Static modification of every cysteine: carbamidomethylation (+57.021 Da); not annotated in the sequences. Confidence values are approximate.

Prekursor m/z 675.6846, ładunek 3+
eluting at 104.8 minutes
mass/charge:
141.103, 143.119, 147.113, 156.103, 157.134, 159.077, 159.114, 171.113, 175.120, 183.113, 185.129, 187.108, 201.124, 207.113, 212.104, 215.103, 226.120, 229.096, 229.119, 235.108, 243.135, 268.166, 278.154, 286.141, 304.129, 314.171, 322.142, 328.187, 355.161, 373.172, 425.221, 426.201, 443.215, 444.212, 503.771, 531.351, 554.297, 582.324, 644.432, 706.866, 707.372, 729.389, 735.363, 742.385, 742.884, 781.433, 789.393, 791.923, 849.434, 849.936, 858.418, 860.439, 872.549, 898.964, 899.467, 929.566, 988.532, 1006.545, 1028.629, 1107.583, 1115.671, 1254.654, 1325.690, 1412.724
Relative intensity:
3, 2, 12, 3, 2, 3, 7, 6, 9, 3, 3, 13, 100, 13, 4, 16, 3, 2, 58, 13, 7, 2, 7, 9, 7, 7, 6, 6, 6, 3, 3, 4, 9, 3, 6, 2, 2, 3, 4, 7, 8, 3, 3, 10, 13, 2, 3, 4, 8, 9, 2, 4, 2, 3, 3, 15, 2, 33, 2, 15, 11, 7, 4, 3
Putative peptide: DLVDVASAFTPQKVEFMK (almost certain, 99%)
Calculated mass: 2024.0289 Da; Precursor error: +1.5 ppm; Share of listed intensity explained: 74%; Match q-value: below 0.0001; Species: Paracoccus denitrificans
Peaks accounted for:
int. VA-CO: 143.12
y1: 147.11
int. AS: 159.08
int. VA: 171.11
int. VD-CO: 187.11
a2: 201.12
int. VD: 215.10
int. PQ: 226.12
b2: 229.12
y2: 278.15
int. DVA: 286.14
int. VDV: 314.17
b3: 328.19
int. DVAS: 373.17
y3: 425.22
b4: 443.22
y8++: 503.77
y9++: 554.30
int. PQKVE: 582.32
y12++: 706.87
y12++ isotope: 707.37
int. PQKVEF: 729.39
y13++: 742.39
y13++ isotope: 742.88
y6: 781.43
y14++: 791.92
y15++: 849.43
y15++ isotope: 849.94
y16++: 898.96
y16++ isotope: 899.47
y8-H2O: 988.53
y8: 1006.55
y9: 1107.58
y10: 1254.65
y11: 1325.69
y12: 1412.72

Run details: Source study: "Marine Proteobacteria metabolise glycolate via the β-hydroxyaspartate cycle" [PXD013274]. The sample under study is from Paracoccus denitrificans PD1222. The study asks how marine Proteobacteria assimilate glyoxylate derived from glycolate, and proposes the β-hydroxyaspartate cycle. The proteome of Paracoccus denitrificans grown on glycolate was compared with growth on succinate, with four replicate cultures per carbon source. Sample conditions: strain: PD1222; material: cells; time: mid-exponential phase; extract: SDS lysate, tryptic peptides (SP3). Protease: trypsin. The mass spectrometer used for acquisition was Q Exactive.